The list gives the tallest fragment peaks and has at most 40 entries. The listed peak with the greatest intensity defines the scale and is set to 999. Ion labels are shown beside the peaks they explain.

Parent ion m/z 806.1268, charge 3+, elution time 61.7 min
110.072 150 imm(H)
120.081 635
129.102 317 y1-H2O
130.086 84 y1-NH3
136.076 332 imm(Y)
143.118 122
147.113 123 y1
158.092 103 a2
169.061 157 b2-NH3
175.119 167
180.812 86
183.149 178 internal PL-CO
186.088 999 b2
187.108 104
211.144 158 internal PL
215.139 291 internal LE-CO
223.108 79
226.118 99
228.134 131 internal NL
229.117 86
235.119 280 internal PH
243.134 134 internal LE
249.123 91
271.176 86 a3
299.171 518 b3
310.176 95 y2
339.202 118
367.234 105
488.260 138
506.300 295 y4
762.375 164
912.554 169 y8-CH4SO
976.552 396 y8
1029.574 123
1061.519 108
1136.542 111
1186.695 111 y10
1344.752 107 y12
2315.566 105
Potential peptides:
1) ANLLEIAPHLSAPLPIM(+15.99)LPVYK, probability 0.90
Chemical formula: C114H186N26O29S | Calculated mass: 2415.3600 Da | Error: -0.6 ppm | Bond coverage: 8 of 21 | Precursor neutral mass: 2415.359 Da | Order not shown by the fragments: A1-N2, L4-L10, S11-A12, P13-L14, P15-L18, P19-V20

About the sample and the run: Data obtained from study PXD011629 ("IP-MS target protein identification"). Conditions of this sample: material: SDS-PAGE gel band of immunoprecipitate; treatment: immunoprecipitation with monoclonal antibody; extract: antibody pull-down, in-gel digest. For digestion, trypsin was used. MS2 fragmentation method: HCD.